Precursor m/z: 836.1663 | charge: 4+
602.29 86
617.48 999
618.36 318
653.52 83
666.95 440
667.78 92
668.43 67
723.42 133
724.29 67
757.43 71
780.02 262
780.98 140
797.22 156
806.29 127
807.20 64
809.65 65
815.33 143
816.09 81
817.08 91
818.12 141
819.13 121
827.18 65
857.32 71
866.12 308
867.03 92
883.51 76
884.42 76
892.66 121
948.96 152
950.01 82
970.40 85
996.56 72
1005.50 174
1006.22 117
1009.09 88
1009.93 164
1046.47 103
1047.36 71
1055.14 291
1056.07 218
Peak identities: 602.29 [b_5], 617.48 [y_11²⁺], 666.95 [y_12²⁺], 723.42 [y_13²⁺], 780.02 [y_14²⁺], 815.33 [y_15²⁺], 866.12 [y_16²⁺], 883.51 [b_15-H2O²⁺], 892.66 [b_15²⁺], 948.96 [b_16²⁺], 996.56 [b_17-H2O²⁺], 1005.50 [b_17²⁺], 1046.47 [b_8], 1047.36 [b_8+i], 1055.14 [b_18²⁺]
What it could be:
  NC[Carbamidomethyl]AQKEEWYSDTVTAILVPPHIDSAEIVR - 0.90
Modified residues: carbamidomethylation on C2 | Formula: C147H229N39O48S | Error: -1.1 ppm | Intensity explained: 56% | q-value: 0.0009 | Stretches of unproven order: N1-K5, E6-W8, Y9-V13, P19-R29

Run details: Enzyme: trypsin. Ion dissociation was performed by CID. Fragment tolerance: 0.5 m/z.